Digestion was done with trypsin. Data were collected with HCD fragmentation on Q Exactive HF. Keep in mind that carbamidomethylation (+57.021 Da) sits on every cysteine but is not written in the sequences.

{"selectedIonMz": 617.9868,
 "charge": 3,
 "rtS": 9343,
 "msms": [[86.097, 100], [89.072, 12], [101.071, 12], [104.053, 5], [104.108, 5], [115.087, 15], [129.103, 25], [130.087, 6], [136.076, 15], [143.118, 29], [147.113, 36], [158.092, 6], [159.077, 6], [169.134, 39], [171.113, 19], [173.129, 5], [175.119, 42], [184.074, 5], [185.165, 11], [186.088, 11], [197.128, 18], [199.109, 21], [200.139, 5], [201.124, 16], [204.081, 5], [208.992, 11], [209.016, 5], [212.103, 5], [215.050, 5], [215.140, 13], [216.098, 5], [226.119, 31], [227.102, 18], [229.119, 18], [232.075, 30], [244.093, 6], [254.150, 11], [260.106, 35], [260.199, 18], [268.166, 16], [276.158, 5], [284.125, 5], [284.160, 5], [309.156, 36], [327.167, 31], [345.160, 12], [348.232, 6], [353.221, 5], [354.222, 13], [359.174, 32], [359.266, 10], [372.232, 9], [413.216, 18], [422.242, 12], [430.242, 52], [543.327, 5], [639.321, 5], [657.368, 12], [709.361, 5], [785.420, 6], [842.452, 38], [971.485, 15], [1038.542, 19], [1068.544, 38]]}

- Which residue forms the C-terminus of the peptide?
  Residue: arginine (R).

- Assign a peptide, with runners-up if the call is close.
  ACLPQTLPEGGANLPSAR (prob. 99%)

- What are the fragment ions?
  imm L/I = 86.097; imm Q = 101.071; y(1)-NH3+ = 158.092; y(1)+ = 175.119; GGA internal = 186.088; a(2)+ = 204.081; b(2)+ = 232.075; EGG internal = 244.093; PEG internal = 284.125; PQT-H2O internal = 309.156; PQT internal = 327.167; b(3)+ = 345.160; y(4)-NH3+ = 413.216; y(4)+ = 430.242; y(5)+ = 543.327; y(6)+ = 657.368; y(8)+ = 785.420; y(9)+ = 842.452; y(10)+ = 971.485; y(11)+ = 1068.544

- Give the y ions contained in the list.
  y1, y4, y5, y6, y8, y9, y10 and y11.

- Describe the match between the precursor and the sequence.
  Computed m/z 617.9842, giving +4.1 ppm error.